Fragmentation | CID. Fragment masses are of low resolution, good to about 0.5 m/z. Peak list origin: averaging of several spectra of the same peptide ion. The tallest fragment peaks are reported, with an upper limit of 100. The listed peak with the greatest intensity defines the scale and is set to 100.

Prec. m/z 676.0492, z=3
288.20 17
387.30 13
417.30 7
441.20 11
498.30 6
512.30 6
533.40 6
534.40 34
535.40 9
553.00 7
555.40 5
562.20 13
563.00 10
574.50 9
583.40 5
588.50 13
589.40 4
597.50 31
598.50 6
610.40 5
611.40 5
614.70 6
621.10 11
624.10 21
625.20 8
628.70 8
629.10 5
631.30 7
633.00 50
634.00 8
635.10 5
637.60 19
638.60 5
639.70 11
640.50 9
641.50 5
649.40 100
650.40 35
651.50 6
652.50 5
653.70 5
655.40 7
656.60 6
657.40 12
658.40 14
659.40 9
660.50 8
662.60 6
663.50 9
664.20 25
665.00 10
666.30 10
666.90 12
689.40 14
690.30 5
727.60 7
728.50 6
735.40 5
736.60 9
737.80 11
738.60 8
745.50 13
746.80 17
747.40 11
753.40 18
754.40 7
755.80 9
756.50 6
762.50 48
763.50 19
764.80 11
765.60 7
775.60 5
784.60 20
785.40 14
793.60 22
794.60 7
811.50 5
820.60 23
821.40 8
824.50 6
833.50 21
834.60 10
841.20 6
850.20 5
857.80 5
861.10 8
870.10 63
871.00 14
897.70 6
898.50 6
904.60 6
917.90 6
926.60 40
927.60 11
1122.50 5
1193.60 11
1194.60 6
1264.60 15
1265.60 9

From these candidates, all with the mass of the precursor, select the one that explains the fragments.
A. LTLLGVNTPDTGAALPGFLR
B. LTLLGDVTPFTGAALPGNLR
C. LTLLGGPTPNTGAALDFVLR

Choose C, LTLLGGPTPNTGAALDFVLR.

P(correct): 0.99
Ion assignments:
288.20	y2
387.30	y3
441.20	b4
498.30	b5
533.40	b11++
534.40	y4
535.40	y4 M+1
555.40	b6
597.50	b13++
624.10	b14-H2O++
633.00	b14++
637.60	y12++
649.40	y5
650.40	y5 M+1
689.40	b15++
736.60	y14++
746.80	b16++
753.40	b8
754.40	b8 M+1
762.50	y6
763.50	y6 M+1
764.80	y15++
784.60	y16-H2O++
793.60	y16++
811.50	b17-H2O++
820.60	b17++
833.50	y7
834.60	y7 M+1
850.20	y17++
870.10	b18++
904.60	y8
926.60	b19++
1193.60	b13
1194.60	b13 M+1
1264.60	b14
1265.60	b14 M+1